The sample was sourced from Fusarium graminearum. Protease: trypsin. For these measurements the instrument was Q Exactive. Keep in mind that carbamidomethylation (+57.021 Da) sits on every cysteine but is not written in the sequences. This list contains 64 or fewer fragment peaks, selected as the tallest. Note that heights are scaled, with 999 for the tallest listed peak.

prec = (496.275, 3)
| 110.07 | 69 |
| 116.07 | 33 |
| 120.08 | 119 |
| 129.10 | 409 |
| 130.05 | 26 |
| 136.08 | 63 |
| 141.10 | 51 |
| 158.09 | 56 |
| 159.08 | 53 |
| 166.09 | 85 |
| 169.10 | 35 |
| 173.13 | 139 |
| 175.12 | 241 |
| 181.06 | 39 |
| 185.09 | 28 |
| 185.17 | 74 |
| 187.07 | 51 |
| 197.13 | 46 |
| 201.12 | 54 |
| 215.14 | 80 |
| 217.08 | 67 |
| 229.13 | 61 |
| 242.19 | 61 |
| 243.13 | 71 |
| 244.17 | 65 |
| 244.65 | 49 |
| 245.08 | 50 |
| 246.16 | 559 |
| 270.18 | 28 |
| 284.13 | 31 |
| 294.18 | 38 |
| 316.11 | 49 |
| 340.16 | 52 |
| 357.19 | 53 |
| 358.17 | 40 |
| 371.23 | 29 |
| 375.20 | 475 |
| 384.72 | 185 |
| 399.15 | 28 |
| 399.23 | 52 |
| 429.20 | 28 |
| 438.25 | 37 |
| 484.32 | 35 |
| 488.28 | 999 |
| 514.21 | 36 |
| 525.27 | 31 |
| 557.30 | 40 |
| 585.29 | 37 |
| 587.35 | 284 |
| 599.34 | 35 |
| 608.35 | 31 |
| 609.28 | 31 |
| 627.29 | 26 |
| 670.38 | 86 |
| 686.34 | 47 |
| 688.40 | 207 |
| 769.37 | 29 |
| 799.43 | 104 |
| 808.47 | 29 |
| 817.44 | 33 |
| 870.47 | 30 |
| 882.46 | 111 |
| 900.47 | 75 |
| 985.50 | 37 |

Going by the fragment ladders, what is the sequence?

With a charge of 3+, the precursor at m/z 496.275 amounts to 1485.803 Da as a neutral molecule.

y series | from C-terminus | start H2O + H+ (19.018):
y1 175.12: +156.10 = R
y2 246.16: +71.04 = A
y3 375.20: +129.04 = E
y4 488.28: +113.08 = L/I
y5 587.35: +99.07 = V
y6 688.40: +101.05 = T
y7 817.44: +129.04 = E
MH+ exceeds the last y ion by 669.37, corresponding to unidentified residues

b ladder as read from the N-terminus, with a proton (1.007) as the base:
b2 242.19: +241.18 = possibly K + L/I
b4 484.32: +242.13 = possibly E + L/I, or K + N
b5 599.34: +115.02 = maybe D
b6 670.38: +71.04 = A
b7 799.43: +129.05 = E
b8 900.47: +101.04 = T

Putting the steps together: [gap 241.18][gap 242.13][gap 115.02]AETVLEAR. This is not a full sequence. L is written for L/I.

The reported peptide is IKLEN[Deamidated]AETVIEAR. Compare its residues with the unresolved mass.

241.18: IK, 241.179 by calculation
242.13: LE, 242.127 by calculation
115.02: N[Deamidated], 115.027 by calculation
Its calculated mass is 1485.804 Da, and the precursor gives 1485.803.

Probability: 95%
Assigned peaks:
158.09  y1-NH3
159.08  int. N[Deamidated]A-CO
173.13  int. TV-CO
175.12  y1
187.07  int. N[Deamidated]A
201.12  int. TV
215.14  int. LE-CO
217.08  int. EN[Deamidated]-CO
229.13  y2-NH3
242.19  b2
243.13  int. LE
244.65  y4++
245.08  int. EN[Deamidated]
246.16  y2
294.18  y5++
316.11  int. EN[Deamidated]A
357.19  y3-H2O
358.17  y3-NH3
371.23  int. KLE
375.20  y3
429.20  int. LEN[Deamidated]A
484.32  b4
488.28  y4
587.35  y5
599.34  b5
670.38  b6
688.40  y6
799.43  b7
817.44  y7
870.47  y8-H2O
882.46  b8-H2O
900.47  b8
985.50  y9-H2O